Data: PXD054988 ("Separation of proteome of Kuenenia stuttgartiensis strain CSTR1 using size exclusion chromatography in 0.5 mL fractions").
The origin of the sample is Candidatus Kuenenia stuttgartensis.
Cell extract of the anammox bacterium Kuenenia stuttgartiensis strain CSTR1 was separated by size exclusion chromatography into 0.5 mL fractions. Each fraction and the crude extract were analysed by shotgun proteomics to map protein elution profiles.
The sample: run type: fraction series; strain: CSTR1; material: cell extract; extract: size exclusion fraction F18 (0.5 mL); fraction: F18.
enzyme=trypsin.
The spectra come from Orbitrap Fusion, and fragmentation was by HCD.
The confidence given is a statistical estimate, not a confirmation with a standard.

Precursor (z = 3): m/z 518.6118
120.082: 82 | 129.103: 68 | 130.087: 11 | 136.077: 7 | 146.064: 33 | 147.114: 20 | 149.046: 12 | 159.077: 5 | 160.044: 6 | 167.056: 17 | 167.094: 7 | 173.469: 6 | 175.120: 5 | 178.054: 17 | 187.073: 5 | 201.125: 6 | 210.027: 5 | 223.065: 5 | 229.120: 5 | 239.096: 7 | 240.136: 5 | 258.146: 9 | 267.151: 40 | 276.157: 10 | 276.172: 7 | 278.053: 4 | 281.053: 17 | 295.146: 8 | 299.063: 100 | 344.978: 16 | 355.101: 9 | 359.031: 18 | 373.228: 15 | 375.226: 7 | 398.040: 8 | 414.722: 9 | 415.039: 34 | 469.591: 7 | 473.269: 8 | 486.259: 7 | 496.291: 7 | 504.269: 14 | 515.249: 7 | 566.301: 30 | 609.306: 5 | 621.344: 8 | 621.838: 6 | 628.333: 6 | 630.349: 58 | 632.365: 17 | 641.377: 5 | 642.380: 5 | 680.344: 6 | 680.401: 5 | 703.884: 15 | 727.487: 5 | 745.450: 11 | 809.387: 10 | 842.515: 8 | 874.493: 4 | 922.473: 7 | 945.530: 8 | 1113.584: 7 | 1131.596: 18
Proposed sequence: FFKGEAELKEVEK
Confidence: near certain
Modified residues: none; Chemical formula: C72H112N16O22; Intensity explained: 58%; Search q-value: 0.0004; Source protein: DUF3326 domain-containing protein (KsCSTR_15680, Q1Q1N7); Protein positions: 70-82; Protein's organism: Kuenenia stuttgartiensis; Precursor neutral mass: 1552.814 Da
Peak annotations:
120.082: 82 (imm(F)) | 129.103: 68 (y_1-H2O) | 130.087: 11 (y_1-NH3) | 136.077: 7 (?) | 146.064: 33 (?) | 147.114: 20 (y_1) | 149.046: 12 (?) | 159.077: 5 (internal GE-CO) | 160.044: 6 (?) | 167.056: 17 (?) | 167.094: 7 (?) | 173.469: 6 (?) | 175.120: 5 (?) | 178.054: 17 (?) | 187.073: 5 (internal GE) | 201.125: 6 (internal EV-CO) | 210.027: 5 (?) | 223.065: 5 (?) | 229.120: 5 (internal EV) | 239.096: 7 (?) | 240.136: 5 (?) | 258.146: 9 (y_2-H2O) | 267.151: 40 (a_2) | 276.157: 10 (y_2) | 276.172: 7 (internal FK) | 278.053: 4 (?) | 281.053: 17 (?) | 295.146: 8 (b_2) | 299.063: 100 (?) | 344.978: 16 (?) | 355.101: 9 (?) | 359.031: 18 (?) | 373.228: 15 (y_6²⁺) | 375.226: 7 (y_3) | 398.040: 8 (?) | 414.722: 9 (?) | 415.039: 34 (?) | 469.591: 7 (y_12³⁺) | 473.269: 8 (y_8²⁺) | 486.259: 7 (y_4-H2O) | 496.291: 7 (?) | 504.269: 14 (y_4) | 515.249: 7 (?) | 566.301: 30 (y_10²⁺) | 609.306: 5 (b_5) | 621.344: 8 (y_11-H2O²⁺) | 621.838: 6 (y_11-NH3²⁺) | 628.333: 6 (?) | 630.349: 58 (y_11²⁺) | 632.365: 17 (y_5) | 641.377: 5 (?) | 642.380: 5 (?) | 680.344: 6 (b_6) | 680.401: 5 (?) | 703.884: 15 (y_12²⁺) | 727.487: 5 (?) | 745.450: 11 (y_6) | 809.387: 10 (b_7) | 842.515: 8 (?) | 874.493: 4 (y_7) | 922.473: 7 (b_8) | 945.530: 8 (y_8) | 1113.584: 7 (y_10-H2O) | 1131.596: 18 (y_10)